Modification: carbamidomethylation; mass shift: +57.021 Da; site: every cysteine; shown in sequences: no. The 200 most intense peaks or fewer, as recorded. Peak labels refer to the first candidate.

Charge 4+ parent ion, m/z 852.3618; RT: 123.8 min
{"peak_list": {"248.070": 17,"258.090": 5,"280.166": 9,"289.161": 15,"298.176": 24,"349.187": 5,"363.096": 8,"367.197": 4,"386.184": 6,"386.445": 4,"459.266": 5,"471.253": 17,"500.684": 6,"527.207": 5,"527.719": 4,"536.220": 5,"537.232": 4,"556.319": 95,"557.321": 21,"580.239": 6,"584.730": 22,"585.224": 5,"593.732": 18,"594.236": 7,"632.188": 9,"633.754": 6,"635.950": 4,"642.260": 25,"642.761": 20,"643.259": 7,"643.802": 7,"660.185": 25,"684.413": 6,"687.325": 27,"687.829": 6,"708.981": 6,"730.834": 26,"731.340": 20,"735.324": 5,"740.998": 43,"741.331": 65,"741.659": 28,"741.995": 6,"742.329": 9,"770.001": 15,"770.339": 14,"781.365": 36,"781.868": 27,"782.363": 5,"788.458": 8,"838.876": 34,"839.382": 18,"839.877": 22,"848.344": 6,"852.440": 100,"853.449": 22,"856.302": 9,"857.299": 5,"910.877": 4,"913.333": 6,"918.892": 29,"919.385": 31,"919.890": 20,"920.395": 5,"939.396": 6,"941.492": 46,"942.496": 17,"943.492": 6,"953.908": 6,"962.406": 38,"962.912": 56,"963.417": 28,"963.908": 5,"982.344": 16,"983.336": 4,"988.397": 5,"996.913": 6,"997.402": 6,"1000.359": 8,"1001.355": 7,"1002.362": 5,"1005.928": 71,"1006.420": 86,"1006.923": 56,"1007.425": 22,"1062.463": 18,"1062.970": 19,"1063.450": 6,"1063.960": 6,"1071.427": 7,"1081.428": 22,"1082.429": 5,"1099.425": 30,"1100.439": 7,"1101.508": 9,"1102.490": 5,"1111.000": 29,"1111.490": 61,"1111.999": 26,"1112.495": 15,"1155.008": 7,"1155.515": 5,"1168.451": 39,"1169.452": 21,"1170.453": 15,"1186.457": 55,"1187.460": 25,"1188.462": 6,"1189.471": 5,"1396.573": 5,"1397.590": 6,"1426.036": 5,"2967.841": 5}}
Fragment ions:
289.161: y3
459.266: y5
556.319: y6
684.413: y7
941.492: y9
471.253: y9 2+
643.802: y12 2+
687.325: y13 2+
730.834: y14 2+
781.365: y15 2+
838.876: y16 2+
918.892: y17 2+
962.406: y18 2+
1005.928: y19 2+
1062.463: y20 2+
1111.000: y21 2+
740.998: y21 3+
770.001: y22 3+
248.070: b2
363.096: b3
660.185: b5
856.302: b7
913.333: b8
1000.359: b9
500.684: b9 2+
1099.425: b10
1186.457: b11
593.732: b11 2+
642.260: b12 2+
996.913: y19-H2O 2+
997.402: y19-NH3 2+
1102.490: y21-NH3 2+
982.344: b9-H2O
1081.428: b10-H2O
1168.451: b11-H2O
584.730: b11-H2O 2+
632.188: a5
1071.427: a10
258.090: CP internal
280.166: SPL-H2O internal
298.176: SPL internal
386.184: PCK internal
557.321: y6 13C
594.236: b11 2+ 13C
642.761: b12 2+ 13C
643.259: b12 2+ 13C2
687.829: y13 2+ 13C
731.340: y14 2+ 13C
741.331: y21 3+ 13C
741.659: y21 3+ 13C2
741.995: y21 3+ 13C3
770.339: y22 3+ 13C
781.868: y15 2+ 13C
782.363: y15 2+ 13C2
839.382: y16 2+ 13C
839.877: y16 2+ 13C2
857.299: b7 13C
942.496: y9 13C
943.492: y9 13C2
962.912: y18 2+ 13C
963.417: y18 2+ 13C2
1001.355: b9 13C
1002.362: b9 13C2
1062.970: y20 2+ 13C
1082.429: b10-H2O 13C
1169.452: b11-H2O 13C
1170.453: b11-H2O 13C2
1187.460: b11 13C
1188.462: b11 13C2
1189.471: b11 13C3
Assignment: SCDCHPVGSVSPLSSCDTSSGQCPCKPGIGGR (99%)
PTMs: only the fixed ones | Elemental formula: C133H216N44O51S5 | Theoretical neutral mass: 3405.4265 Da | Error: -2.5 ppm | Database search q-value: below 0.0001 | Source protein: Uncharacterized protein (TRIADDRAFT_27868, B3S235) | Precursor neutral mass: 3405.418 Da

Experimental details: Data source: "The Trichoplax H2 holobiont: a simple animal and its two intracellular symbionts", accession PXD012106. The sample was obtained from Trichoplax sp. H2. Experimental condition: material: whole animals. Peptides were produced with trypsin as the protease. Recorded with HCD fragmentation (instrument: Q Exactive).